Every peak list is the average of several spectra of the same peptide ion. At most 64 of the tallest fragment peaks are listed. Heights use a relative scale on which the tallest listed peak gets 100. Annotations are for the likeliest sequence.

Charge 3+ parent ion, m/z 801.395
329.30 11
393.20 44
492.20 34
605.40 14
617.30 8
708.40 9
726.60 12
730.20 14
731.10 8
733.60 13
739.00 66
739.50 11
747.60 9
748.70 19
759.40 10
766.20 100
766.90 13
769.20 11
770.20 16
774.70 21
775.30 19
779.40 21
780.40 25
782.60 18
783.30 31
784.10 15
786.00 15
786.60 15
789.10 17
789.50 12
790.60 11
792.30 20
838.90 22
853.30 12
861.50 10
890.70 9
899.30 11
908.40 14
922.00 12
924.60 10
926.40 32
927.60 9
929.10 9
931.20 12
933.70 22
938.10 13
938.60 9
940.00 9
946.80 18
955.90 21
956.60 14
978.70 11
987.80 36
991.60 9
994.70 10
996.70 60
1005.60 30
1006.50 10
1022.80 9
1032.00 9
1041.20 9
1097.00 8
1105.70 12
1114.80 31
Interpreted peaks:
y(3) +AM[+15.9949]R 393.20
y(4) +V 492.20
y(5) +L 605.40
y(7) +QQ 861.50
y(12)++ 739.00
y(14)++ +SL 838.90
b(9) 926.40
b(16)++ 899.30
b(17)++ +L 955.90
b(18)++ +V 1005.60
b(19)++ +A 1041.20
b(20)++ +M[+15.9949] 1114.80
b(9)-H2O 908.40
b(18)-H2O++ 996.70
b(9) isotope 927.60
Proposed peptide: HEATSSISLPM[+15.9949]EELQQLVAM[+15.9949]R
Reliability: almost certain, 99%
PTMs: oxidation on M11 and oxidation on M20; Molecular formula: C100H168N28O36S2; Share of listed intensity explained: 35%; From protein: Chromatin structure-remodeling complex subunit rsc9 (rsc9, Q9P7W8); Residues: 505-525

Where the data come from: The origin of the sample is Schizosaccharomyces pombe. MS2 fragmentation method: CID. Low-resolution MS/MS; allow 0.5 m/z on fragment masses.